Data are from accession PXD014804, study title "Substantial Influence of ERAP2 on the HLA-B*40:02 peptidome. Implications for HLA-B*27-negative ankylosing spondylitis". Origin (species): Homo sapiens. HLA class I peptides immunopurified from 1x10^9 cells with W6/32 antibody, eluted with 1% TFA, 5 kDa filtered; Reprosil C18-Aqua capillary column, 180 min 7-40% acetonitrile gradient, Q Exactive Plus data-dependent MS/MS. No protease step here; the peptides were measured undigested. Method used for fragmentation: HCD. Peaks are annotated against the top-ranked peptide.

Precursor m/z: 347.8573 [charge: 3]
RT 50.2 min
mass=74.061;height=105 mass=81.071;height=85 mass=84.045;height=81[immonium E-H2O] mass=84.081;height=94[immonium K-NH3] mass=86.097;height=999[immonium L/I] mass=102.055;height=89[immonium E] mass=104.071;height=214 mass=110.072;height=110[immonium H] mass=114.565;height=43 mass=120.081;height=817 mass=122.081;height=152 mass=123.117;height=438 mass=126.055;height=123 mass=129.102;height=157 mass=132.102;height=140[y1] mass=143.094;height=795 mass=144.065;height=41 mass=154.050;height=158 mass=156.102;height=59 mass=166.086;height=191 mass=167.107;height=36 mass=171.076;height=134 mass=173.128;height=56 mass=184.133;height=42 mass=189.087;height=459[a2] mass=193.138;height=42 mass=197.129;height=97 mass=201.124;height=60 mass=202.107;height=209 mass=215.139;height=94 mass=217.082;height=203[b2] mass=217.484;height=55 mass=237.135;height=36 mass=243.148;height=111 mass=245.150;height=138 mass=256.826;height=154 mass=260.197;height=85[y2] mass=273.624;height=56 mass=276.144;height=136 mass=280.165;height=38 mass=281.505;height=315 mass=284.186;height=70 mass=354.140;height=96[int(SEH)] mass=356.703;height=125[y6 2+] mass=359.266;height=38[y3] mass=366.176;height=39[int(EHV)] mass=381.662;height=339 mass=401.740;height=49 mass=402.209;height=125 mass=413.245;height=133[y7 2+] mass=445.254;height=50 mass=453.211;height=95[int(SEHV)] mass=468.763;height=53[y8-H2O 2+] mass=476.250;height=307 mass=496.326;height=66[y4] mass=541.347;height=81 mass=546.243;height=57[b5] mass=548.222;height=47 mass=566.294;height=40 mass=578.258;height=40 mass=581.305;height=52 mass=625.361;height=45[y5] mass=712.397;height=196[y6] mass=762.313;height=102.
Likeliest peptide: SELSEHVKL - almost certain
Mods: none
Molecular formula: C45H76N12O16
Calculated monoisotopic mass: 1040.5502 Da
Precursor mass error: -0.1 ppm
Bond coverage: 7 of 8
Source protein: Rho GTPase-activating protein 1 (ARHGAP1, Q07960)
Stretches of unproven order: S1-E2